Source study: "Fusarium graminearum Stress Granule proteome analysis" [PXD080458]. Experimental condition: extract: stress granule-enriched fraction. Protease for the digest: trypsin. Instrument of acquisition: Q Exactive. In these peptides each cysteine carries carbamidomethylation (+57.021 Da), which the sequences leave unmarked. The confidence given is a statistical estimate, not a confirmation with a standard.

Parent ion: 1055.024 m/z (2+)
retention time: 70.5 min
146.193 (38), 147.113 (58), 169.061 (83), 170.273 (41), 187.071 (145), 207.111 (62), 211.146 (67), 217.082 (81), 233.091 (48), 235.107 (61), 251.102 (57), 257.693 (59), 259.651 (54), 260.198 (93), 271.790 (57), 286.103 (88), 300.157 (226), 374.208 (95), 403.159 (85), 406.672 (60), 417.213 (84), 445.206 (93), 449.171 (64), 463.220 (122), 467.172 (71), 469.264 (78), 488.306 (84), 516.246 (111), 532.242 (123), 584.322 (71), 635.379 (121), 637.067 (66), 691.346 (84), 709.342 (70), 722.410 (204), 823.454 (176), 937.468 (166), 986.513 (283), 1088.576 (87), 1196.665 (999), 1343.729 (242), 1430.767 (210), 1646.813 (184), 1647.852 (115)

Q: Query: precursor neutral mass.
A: 2108.033 Da = 2 × (m/z − 1.00728).

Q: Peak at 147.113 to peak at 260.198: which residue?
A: It works out to 113.085, which fits leucine or isoleucine (L/I) (residue mass 113.084).

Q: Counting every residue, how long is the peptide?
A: Peptide length = 18 residues.

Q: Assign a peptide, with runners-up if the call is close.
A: EGLYSESFPIYTSFLDLK [99%]

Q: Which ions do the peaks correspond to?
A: {"y1": 147.113, "b2-H2O": 169.061, "b2": 187.071, "SF-CO internal": 207.111, "PI internal": 211.146, "SE internal": 217.082, "YS-H2O internal": 233.091, "SF internal": 235.107, "YS internal": 251.102, "y2": 260.198, "b3": 300.157, "PIY internal": 374.208, "b4-H2O": 445.206, "b4": 463.220, "y4": 488.306, "b5-H2O": 532.242, "y5": 635.379, "y6": 722.410, "y7": 823.454, "y8": 986.513, "y10": 1196.665, "y11": 1343.729, "y12": 1430.767, "y14": 1646.813}

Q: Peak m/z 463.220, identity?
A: The identity of the m/z 463.220 peak is b4: the first 4 residues (EGLY), charge 1+.

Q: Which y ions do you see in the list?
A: y1, y2, y4, y5, y6, y7, y8, y10, y11, y12 and y14.